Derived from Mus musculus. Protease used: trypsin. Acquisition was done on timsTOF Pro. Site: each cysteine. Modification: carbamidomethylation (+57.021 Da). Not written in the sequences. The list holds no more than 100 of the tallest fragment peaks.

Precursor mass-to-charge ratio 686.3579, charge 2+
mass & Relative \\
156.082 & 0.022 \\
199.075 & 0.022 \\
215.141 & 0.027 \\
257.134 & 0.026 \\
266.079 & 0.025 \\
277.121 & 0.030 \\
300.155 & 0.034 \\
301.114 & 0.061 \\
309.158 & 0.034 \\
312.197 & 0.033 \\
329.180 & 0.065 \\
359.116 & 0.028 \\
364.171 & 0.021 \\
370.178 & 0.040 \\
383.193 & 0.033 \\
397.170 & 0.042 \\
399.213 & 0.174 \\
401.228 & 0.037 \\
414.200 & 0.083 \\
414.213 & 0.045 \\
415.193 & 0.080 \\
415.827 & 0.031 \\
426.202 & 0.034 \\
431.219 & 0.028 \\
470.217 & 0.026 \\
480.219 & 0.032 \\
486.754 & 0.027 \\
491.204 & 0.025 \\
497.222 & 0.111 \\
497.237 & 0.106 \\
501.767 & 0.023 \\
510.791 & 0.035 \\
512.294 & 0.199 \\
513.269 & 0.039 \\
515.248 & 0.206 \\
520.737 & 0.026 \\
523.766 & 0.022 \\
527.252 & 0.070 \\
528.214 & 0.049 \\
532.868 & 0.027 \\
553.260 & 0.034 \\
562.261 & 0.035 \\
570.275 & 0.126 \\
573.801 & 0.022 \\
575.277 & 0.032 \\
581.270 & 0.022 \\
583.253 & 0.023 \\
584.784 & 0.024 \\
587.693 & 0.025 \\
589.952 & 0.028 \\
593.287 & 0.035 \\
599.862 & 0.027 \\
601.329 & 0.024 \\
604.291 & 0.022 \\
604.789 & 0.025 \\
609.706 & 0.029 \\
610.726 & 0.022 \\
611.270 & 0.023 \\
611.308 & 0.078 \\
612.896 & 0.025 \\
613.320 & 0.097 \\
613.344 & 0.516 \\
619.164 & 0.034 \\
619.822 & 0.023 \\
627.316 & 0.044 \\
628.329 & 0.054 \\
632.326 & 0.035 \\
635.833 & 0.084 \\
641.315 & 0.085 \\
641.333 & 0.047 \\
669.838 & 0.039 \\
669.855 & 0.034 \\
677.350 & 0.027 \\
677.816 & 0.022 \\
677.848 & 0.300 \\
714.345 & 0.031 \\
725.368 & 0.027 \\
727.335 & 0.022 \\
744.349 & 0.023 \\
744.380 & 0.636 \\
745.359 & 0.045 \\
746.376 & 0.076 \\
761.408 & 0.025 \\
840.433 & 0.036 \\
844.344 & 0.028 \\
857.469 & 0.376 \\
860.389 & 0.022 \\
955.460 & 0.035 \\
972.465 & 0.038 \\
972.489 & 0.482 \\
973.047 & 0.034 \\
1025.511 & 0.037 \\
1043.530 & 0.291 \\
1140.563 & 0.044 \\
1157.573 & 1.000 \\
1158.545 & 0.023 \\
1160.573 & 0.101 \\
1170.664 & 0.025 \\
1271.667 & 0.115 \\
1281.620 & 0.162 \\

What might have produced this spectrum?
TLNADLMTLSHR (0.99)

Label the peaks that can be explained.
215.14 b2+
300.16 internal ADL
301.11 internal NAD
329.18 b3+
383.19 b4-NH3+
399.21 y3+
414.20 internal LNAD
486.75 y8++
497.24 b5-H2O+
512.29 y4+
513.27 y9-H2O++
515.25 b5+
570.28 y10-H2O++
611.31 b6-NH3+
613.34 y5+
627.32 y11-NH3++
628.33 b6+
635.83 y11++
677.35 precursor-H2O++
677.85 precursor-NH3++
744.38 y6+
840.43 y7-NH3+
857.47 y7+
955.46 y8-NH3+
972.49 y8+
1025.51 y9-H2O+
1043.53 y9+
1140.56 y10-NH3+
1157.57 y10+

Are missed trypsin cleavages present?
Zero missed sites.

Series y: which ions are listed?
y3, y4, y5, y6, y7, y8, y9, y10 and y11.

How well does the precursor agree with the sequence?
The theoretical value, m/z 686.3561, yields a relative error of +2.6 ppm.